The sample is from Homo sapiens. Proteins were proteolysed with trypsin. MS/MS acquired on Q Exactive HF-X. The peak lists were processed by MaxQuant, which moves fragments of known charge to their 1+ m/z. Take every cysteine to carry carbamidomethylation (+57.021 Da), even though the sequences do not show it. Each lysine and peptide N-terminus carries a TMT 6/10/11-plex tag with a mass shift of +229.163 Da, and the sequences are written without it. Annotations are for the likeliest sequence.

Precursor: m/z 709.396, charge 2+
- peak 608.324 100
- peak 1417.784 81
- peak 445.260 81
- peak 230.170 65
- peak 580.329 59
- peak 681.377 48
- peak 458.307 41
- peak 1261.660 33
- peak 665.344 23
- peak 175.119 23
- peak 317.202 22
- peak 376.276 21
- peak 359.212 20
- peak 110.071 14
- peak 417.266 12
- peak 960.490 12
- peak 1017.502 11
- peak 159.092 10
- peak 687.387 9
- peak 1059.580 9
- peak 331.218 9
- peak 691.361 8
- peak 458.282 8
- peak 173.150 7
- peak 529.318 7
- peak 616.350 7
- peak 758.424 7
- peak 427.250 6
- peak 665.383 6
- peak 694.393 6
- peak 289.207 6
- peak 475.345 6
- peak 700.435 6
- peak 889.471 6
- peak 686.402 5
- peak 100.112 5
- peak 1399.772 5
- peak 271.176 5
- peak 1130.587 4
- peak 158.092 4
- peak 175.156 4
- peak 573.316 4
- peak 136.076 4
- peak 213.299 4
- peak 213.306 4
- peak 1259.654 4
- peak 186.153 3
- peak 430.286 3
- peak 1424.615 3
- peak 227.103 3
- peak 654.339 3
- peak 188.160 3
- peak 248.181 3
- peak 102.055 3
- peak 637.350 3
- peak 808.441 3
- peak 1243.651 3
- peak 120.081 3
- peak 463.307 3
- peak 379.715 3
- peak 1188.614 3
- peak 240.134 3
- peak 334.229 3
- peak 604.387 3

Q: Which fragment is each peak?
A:
102.055  immonium E
158.092  y1-17
175.119  y1
230.170  cleaved tag
271.176  y2-17
331.218  a1
359.212  b1
430.286  a2
458.282  b2
458.307  y4
529.318  b3
616.350  b4
687.387  b5
758.424  b6
889.471  y9
960.490  b8
1017.502  b9
1059.580  y11
1130.587  b10
1417.784  p

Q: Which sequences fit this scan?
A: EVASAASDGLLR (very strong, 99%)

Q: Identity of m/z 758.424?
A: Peak m/z 758.424 -> b6: the first 6 residues (EVASAA), charge 1+.

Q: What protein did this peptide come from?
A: Pleckstrin homology domain-containing family O member 2 (PLEKHO2, Q8TD55), residues 161 to 172.

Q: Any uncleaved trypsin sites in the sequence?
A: No site was missed.

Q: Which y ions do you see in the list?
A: y1, y4, y9 and y11.